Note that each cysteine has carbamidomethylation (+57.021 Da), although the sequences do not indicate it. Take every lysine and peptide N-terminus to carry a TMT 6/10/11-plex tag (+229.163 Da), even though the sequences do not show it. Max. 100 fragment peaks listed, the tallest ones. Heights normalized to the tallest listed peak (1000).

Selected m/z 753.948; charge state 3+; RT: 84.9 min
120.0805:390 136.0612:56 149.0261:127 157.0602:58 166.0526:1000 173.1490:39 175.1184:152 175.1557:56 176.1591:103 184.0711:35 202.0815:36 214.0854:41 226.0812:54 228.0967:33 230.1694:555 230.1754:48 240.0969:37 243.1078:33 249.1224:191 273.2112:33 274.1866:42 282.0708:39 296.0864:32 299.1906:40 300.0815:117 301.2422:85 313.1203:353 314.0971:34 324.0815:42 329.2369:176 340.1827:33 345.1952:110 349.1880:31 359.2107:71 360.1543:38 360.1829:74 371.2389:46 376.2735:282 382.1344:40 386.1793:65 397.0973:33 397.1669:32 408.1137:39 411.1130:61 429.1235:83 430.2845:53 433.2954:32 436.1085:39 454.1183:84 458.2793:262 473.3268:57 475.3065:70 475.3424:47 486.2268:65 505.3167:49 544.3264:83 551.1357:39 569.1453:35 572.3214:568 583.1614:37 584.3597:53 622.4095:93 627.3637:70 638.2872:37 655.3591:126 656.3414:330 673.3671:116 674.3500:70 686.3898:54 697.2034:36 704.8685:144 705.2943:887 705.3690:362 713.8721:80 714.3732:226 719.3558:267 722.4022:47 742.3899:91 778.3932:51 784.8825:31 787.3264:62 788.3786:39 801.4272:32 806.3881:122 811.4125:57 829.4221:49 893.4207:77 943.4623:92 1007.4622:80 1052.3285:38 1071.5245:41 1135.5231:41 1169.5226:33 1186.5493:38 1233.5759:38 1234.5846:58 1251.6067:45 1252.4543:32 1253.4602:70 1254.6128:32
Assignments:
| m/z | ion |
|---|---|
| 166.0526 | y(1) |
| 313.1203 | y(2) |
| 329.2369 | b(1) |
| 458.2793 | b(2) |
| 572.3214 | b(3) |
| 719.3558 | b(4) |
| 806.3881 | b(5) |
| 893.4207 | b(6) |
| 1007.4622 | b(7) |
| 1135.5231 | b(8) |
| 249.1224 | y(2)-CH4SO |
| 655.3591 | b(4)-CH4SO |
| 742.3899 | b(5)-CH4SO |
| 788.3786 | b(5)-H2O |
| 829.4221 | b(6)-CH4SO |
| 943.4623 | b(7)-CH4SO |
| 1071.5245 | b(8)-CH4SO |
| 1186.5493 | b(9)-CH4SO |
| 301.2422 | a(1) |
| 430.2845 | a(2) |
| 544.3264 | a(3) |
| 778.3932 | a(5) |
| 120.0805 | imm. F |
| 230.1694 | tag ion |
Putative peptide: VENM(+15.99)SSNQDGNDS(+79.97)DEFM(+15.99), almost certain, 99%
Modifications: oxidation on M4, phosphorylation on S13 and oxidation on M17 | Share of listed intensity explained: 45% | Bond coverage: 10 of 16 | Neutral mass: 2258.822 Da | Order taken from the database: D9-E15

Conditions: The sample originates from Homo sapiens. Sample details: material: cells; medium: IMDM with GlutaMAX and 10% fetal bovine serum; extract: pSer/pThr phosphopeptides (Ti4+-IMAC). The protease used was trypsin. Setup: Q Exactive Plus, HCD.